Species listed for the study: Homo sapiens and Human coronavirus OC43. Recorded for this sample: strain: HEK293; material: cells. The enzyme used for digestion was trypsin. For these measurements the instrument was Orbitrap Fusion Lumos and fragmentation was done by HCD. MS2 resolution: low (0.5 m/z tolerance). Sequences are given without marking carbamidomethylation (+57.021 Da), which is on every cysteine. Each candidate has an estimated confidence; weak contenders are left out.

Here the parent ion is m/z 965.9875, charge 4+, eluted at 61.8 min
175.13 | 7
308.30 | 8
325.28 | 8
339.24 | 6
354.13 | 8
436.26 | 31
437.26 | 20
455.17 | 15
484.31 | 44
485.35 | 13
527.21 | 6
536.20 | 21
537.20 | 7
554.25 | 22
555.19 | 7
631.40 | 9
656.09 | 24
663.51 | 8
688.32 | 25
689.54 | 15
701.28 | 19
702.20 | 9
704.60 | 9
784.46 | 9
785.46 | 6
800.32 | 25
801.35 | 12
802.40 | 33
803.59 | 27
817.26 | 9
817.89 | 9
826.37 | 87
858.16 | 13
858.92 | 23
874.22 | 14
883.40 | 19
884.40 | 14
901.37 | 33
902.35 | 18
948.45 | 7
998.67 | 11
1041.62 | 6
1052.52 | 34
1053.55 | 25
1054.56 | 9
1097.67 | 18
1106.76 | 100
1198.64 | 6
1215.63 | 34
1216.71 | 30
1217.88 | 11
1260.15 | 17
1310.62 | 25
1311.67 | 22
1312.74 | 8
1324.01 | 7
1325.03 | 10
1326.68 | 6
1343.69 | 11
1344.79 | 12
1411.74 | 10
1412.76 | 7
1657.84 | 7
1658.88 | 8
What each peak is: y1 +R at 175.13, y4 +PVL at 484.31, y5 +F at 631.40, y6 +G at 688.32, y7 +N at 802.40, y9 +SY at 1052.52, y9^2 at 527.21, y10 +Y at 1215.63, y11 +Q at 1343.69, y14^2 +PPL at 826.37, b3 +SEH at 354.13, b4 +T at 455.17, b5 +V at 554.25, b6 +F at 701.28, b7 +V at 800.32, b8 +T at 901.37, b19^2 at 1041.62, b24^2 at 1324.01, y7-H2O at 784.46, y10-NH3 at 1198.64, y11-NH3 at 1326.68, b5-H2O at 536.20, b8-H2O at 883.40, y23-NH3^2 or y23-H2O^2 at 1310.62, y4 M+1 at 485.35, b5-H2O M+1 at 537.20, b5 M+1 at 555.19, b6 M+1 at 702.20, b7 M+1 at 801.35, b8-H2O M+1 at 884.40, b8 M+1 at 902.35, y9 M+1 at 1053.55, y10 M+1 at 1216.71, y11 M+1 at 1344.79
Interpretation: SEHTVFVTPPEIPHLPNGEEPPLQYSYNGFPVLR
Match confidence: confident
Next best: none
Formula: C179H262N44O52 | Calculated monoisotopic mass: 3859.9210 Da | Explained intensity: 58% | Organism: Homo sapiens | Residues the ladder does not order: S1-H3, P9-E19, P21-L23, S26-Y27, P31-L33